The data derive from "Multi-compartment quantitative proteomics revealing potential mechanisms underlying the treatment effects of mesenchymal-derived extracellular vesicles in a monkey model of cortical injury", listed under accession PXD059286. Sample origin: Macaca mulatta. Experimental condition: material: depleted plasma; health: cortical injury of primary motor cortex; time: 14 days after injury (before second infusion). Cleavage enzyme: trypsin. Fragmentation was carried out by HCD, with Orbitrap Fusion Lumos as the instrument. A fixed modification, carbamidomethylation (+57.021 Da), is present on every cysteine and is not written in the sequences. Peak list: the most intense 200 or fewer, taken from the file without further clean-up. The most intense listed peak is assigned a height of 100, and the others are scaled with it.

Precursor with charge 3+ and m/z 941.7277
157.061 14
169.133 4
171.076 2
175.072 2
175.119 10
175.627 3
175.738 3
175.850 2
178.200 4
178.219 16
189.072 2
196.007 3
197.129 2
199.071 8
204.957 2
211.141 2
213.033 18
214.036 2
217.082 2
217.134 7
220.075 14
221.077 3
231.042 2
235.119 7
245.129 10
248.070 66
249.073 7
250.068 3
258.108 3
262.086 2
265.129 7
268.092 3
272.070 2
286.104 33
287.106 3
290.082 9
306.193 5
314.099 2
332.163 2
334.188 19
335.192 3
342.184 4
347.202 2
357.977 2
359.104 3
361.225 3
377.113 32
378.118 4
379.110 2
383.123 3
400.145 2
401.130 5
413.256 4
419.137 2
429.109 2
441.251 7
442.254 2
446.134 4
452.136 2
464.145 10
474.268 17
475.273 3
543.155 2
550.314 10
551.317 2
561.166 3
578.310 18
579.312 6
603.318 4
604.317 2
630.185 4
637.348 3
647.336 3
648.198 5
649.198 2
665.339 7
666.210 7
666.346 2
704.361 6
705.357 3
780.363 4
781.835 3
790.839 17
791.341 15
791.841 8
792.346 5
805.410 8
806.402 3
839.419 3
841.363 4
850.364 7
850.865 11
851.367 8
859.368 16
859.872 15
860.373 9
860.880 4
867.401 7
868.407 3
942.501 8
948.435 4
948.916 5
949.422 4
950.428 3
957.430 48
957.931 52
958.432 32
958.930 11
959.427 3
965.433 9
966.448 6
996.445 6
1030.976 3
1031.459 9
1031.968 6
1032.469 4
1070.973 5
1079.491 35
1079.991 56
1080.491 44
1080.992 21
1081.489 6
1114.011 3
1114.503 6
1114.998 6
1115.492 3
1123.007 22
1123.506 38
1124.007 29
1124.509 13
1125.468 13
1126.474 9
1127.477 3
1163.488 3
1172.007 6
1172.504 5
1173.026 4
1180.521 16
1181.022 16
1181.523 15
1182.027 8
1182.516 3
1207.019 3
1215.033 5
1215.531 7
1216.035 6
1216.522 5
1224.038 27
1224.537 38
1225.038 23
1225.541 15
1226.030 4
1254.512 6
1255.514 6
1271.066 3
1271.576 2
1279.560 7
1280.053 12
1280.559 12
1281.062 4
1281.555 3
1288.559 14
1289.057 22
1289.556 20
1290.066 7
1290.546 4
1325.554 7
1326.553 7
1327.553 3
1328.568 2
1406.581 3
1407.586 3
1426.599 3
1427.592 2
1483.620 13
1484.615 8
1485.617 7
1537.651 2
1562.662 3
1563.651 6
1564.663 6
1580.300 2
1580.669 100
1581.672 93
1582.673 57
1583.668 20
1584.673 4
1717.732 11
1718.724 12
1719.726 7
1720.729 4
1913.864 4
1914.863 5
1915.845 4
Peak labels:
1580.669 → y14
1581.672 → y14 M+1
248.070 → b2
1582.673 → y14 M+2
1079.991 → y19++ M+1
957.931 → y17++ M+1
957.430 → y17++
1080.491 → y19++ M+2
1224.537 → y22++ M+1
1123.506 → y20++ M+1
1079.491 → y19++
958.432 → y17++ M+2
377.113 → b3
1124.007 → y20++ M+2
1224.038 → y22++
1225.038 → y22++ M+2
1123.007 → y20++
1289.057 → y23++ M+1
1080.992 → y19++ M+3
1289.556 → y23++ M+2
1583.668 → y14 M+3
334.188 → internal PVH
578.310 → internal PFPVH
790.839 → y14++
474.268 → y4
1181.022 → y21++ M+1
859.368 → y15++
1180.521 → y21++
859.872 → y15++ M+1
1181.523 → y21++ M+2
791.341 → y14++ M+1
1225.541 → y22++ M+3
220.075 → a2
1288.559 → y23++
1124.509 → y20++ M+3
1125.468 → y9
1483.620 → y13
1280.053 → y23-NH3++
1280.559 → y23-NH3++ M+1
1718.724 → y15 M+1
1717.732 → y15
958.930 → y17++ M+3
850.865 → y15-H2O++ M+1
464.145 → b4
175.119 → y1
245.129 → internal PF
965.433 → y8
1126.474 → y9 M+1
860.373 → y15++ M+2
290.082 → internal CE
791.841 → y14++ M+2
851.367 → y15-H2O++ M+2
805.410 → y7
1182.027 → y21++ M+3
199.071 → internal ES-H2O
1484.615 → y13 M+1
217.134 → internal PF-CO
1325.554 → y11
1485.617 → y13 M+2
441.251 → internal PFPV
1215.531 → y22-H2O++ M+1
1719.726 → y15 M+2
235.119 → internal HP
1279.560 → y23-H2O++
666.210 → b6
850.364 → y15-H2O++
249.073 → b2 M+1
1326.553 → y11 M+1
1290.066 → y23++ M+3
1114.998 → y20-NH3++ M+1
1114.503 → y20-NH3++
1563.651 → y14-NH3
1255.514 → y10 M+1
1564.663 → y14-NH3 M+1
1172.007 → y21-NH3++
1254.512 → y10
704.361 → y6
1216.035 → y22-H2O++ M+2
579.312 → internal PFPVH M+1
1215.033 → y22-H2O++
1914.863 → y17 M+1
648.198 → b6-H2O
792.346 → y14++ M+3
1070.973 → y19-NH3++
1172.504 → y21-NH3++ M+1
948.916 → y17-NH3++
378.118 → b3 M+1
949.422 → y17-NH3++ M+1
169.133 → internal PV-CO
446.134 → b4-H2O
1913.864 → y17
1281.062 → y23-NH3++ M+2
342.184 → internal PFP
860.880 → y15++ M+3
1720.729 → y15 M+3
475.273 → y4 M+1
335.192 → internal PVH M+1
1114.011 → y20-H2O++
561.166 → b5-H2O
1562.662 → y14-H2O
359.104 → b3-H2O
1127.477 → y9 M+2
1115.492 → y20-NH3++ M+2
1281.555 → y23-NH3++ M+3
1327.553 → y11 M+2
781.835 → y14-H2O++
1426.599 → y12
221.077 → a2 M+1
262.086 → internal CT
442.254 → internal PFPV M+1
649.198 → b6-H2O M+1
1427.592 → y12 M+1
1328.568 → y11 M+3
217.082 → internal ES
332.163 → internal SPF
272.070 → internal CE-H2O
197.129 → internal PV
Leading candidate: SCESN[+0.9840]SPFPVHPGTAECCTTEGLER (0.98)
Mods: deamidation on N5
Formula: C114H175N33O45S3
Calculated mass: 2822.1582 Da
Error: +1.1 ppm
Intensity explained: 82%
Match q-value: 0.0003
From protein: Vitamin D-binding protein (GC, F6WR51)
Residues: 111-135
Taxon: Macaca mulatta
Measured neutral mass: 2822.161 Da
Stretches of unproven order: S1-C2, P7-F8, P9-V10, T20-E21, G22-E24